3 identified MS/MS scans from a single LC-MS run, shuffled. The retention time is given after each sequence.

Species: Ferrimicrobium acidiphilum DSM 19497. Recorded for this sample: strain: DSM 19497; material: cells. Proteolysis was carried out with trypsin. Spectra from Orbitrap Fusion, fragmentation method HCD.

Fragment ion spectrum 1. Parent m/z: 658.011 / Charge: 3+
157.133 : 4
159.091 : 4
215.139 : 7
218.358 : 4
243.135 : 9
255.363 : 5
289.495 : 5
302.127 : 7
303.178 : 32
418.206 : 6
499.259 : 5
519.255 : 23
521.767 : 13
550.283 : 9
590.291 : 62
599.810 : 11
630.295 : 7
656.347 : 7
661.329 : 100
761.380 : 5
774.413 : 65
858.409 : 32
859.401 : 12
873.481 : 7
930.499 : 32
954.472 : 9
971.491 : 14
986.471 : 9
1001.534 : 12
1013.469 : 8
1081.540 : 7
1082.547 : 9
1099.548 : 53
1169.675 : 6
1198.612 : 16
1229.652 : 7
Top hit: LEAANMLDIAGVLAATDQR 0.99
Labelled peaks: a(2)+ at 215.139 | b(2)+ at 243.135 | y(2)+ at 303.178 | y(3)+ at 418.206 | b(5)+ at 499.259 | y(4)+ at 519.255 | y(5)+ at 590.291 | b(6)+ at 630.295 | y(6)+ at 661.329 | y(7)+ at 774.413 | b(8)+ at 858.409 | y(8)+ at 873.481 | y(9)+ at 930.499 | b(9)-NH3+ at 954.472 | b(9)+ at 971.491 | y(10)+ at 1001.534 | b(11)-H2O+ at 1081.540 | b(11)-H2O+ isotope at 1082.547 | b(11)+ at 1099.548 | b(12)+ at 1198.612 | y(12)+ at 1229.652
Recorded at 49.1 min

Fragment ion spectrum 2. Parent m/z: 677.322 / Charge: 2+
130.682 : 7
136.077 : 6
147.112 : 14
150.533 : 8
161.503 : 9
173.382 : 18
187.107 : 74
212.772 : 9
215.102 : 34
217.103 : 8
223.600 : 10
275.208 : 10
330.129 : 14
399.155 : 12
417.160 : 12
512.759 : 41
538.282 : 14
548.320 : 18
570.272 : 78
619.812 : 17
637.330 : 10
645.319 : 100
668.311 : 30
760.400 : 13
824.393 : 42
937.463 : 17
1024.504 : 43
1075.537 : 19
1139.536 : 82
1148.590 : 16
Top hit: DVDSLM[Oxidation]ESWKK 0.99
Labelled peaks: y(1)+ at 147.112 | a(2)+ at 187.107 | b(2)+ at 215.102 | y(2)+ at 275.208 | b(3)+ at 330.129 | b(4)-H2O+ at 399.155 | b(4)+ at 417.160 | y(8)++ at 512.759 | y(4)+ at 548.320 | y(9)++ at 570.272 | y(10)++ at 619.812 | precursor-CH4SO++ at 645.319 | precursor-H2O++ at 668.311 | y(6)-CH4SO+ at 760.400 | y(6)+ at 824.393 | y(8)+ at 1024.504 | y(9)-CH4SO+ at 1075.537 | y(9)+ at 1139.536
Recorded at 25.2 min

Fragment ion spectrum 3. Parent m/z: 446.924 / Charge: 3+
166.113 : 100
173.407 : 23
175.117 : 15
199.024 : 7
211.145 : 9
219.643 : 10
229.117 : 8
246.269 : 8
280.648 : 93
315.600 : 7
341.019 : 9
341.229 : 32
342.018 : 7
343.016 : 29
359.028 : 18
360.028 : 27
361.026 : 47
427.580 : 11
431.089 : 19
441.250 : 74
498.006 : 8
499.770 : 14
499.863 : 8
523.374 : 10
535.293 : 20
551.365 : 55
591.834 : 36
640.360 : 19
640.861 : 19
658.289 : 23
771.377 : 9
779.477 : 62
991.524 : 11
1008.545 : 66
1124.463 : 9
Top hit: RLAPLIDNDRR 0.99
Labelled peaks: y(2)++ at 166.113 | y(1)+ at 175.117 | PL internal at 211.145 | b(4)++ at 219.643 | ID internal at 229.117 | y(4)++ at 280.648 | b(3)+ at 341.229 | precursor-NH3+++ at 441.250 | y(8)++ at 499.770 | a(5)+ at 523.374 | y(9)++ at 535.293 | b(5)+ at 551.365 | y(10)++ at 591.834 | y(5)-NH3+ at 658.289 | y(6)-NH3+ at 771.377 | b(7)+ at 779.477 | b(9)-NH3+ at 991.524 | b(9)+ at 1008.545
Recorded at 20.7 min